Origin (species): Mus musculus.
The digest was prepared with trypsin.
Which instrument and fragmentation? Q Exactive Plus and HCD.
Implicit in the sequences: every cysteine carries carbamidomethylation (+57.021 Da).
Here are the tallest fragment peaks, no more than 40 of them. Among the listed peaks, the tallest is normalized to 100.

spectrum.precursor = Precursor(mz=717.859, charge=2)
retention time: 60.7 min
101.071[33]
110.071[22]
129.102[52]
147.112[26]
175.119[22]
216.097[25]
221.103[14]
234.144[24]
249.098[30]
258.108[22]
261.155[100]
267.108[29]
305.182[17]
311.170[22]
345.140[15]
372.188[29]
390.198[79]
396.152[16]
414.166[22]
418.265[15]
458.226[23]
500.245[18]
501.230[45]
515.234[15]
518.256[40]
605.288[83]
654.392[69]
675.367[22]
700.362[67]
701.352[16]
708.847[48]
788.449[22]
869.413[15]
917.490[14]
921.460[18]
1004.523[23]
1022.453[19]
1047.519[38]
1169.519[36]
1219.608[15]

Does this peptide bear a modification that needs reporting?
Negative.

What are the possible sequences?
{"QSGGTSEIQELASK": "very strong, 99%"}

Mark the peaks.
147.11 -> y1 | 234.14 -> y2 | 305.18 -> y3 | 418.27 -> y4 | 675.37 -> y6 | 788.45 -> y7 | 917.49 -> y8 | 1004.52 -> y9 | 1219.61 -> y12 | 216.10 -> b2 | 129.10 -> y1-H2O | 101.07 -> a1 | 708.85 -> p-H2O++ | 458.23 -> int SEIQ